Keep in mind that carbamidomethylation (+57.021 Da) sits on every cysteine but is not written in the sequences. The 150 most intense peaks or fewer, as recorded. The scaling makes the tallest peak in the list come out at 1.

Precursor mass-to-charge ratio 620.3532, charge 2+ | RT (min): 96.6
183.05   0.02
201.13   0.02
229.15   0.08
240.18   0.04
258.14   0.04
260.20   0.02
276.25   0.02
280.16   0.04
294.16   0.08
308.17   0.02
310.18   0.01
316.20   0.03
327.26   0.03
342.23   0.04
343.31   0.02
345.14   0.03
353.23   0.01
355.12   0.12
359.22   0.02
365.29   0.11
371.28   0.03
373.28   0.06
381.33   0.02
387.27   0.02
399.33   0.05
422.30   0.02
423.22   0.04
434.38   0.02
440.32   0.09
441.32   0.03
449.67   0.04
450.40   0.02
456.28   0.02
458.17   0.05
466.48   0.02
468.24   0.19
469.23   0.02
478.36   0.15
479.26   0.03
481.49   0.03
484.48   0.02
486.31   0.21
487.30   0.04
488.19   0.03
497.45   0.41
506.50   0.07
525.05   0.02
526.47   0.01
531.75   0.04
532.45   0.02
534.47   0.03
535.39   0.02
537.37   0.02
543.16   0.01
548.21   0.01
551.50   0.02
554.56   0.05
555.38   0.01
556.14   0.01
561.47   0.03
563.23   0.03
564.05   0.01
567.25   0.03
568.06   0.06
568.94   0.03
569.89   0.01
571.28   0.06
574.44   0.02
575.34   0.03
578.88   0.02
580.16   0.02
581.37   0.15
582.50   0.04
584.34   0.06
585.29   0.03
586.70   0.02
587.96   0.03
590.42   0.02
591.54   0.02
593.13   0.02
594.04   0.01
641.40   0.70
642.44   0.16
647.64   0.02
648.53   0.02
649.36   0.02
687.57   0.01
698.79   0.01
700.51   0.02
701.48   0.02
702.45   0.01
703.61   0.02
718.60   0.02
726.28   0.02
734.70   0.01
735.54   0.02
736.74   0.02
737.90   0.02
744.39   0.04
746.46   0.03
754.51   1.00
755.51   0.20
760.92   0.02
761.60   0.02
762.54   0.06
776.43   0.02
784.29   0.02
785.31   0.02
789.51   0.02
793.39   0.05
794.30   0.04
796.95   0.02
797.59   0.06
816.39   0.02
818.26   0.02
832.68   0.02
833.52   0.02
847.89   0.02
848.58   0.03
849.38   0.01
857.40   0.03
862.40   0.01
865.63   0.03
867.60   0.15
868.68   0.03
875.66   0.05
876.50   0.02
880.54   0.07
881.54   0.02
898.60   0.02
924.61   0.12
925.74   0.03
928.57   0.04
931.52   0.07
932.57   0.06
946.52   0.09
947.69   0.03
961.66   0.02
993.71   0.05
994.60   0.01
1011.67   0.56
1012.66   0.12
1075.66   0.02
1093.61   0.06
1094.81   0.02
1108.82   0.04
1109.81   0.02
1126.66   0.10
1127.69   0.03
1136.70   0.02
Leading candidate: LDSGLIYLAFK - 99%
Formula: C60H94N12O16
Calculated monoisotopic mass: 1238.6911 Da
Precursor error: +0.6 ppm
Explained intensity: 65%
Bonds covered: 10 of 10
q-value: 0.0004
From protein: Uncharacterized protein (mhp108, Q601U3)
Protein positions: 695-705
Neutral mass: 1238.692 Da
Stretches of unproven order: none
Ion assignments: 201.13 a2; 229.15 b2; 294.16 y2; 316.20 b3; 355.12 b4-H2O; 365.29 y3; 373.28 b4; 468.24 b5-H2O; 469.23 b5-H2O iso1; 478.36 y4; 479.26 y4 iso1; 486.31 b5; 487.30 b5 iso1; 497.45 y9-H2O(2+); 581.37 b6-H2O; 582.50 b6-H2O iso1; 641.40 y5; 642.44 y5 iso1; 744.39 b7-H2O; 754.51 y6; 755.51 y6 iso1; 762.54 b7; 867.60 y7; 868.68 y7 iso1; 875.66 b8; 876.50 b8 iso1; 924.61 y8; 925.74 y8 iso1; 928.57 b9-H2O; 946.52 b9; 947.69 b9 iso1; 993.71 y9-H2O; 1011.67 y9; 1012.66 y9 iso1; 1093.61 b10; 1094.81 b10 iso1; 1126.66 y10; 1127.69 y10 iso1

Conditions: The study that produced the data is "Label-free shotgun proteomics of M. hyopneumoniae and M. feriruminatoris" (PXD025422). Species listed for the study: Mesomycoplasma hyopneumoniae 232 and Mycoplasma feriruminatoris. Washed cell pellets lysed in urea or SDS (FASP) buffer, reduced, alkylated, digested with Lys-C then trypsin, C18 desalted; nanoLC C18 120 min gradient on LTQ-Orbitrap Velos Pro, positive DDA top-20 CID. Experimental condition: strain: 232; material: cells; medium: Hayflick medium without glucose with 0.5% sodium pyruvate; time: 48 h growth. The digest was prepared with trypsin. Instrument: LTQ Orbitrap Velos (fragmentation by CID). Fragments were measured at unit resolution, so match them within 0.5 m/z.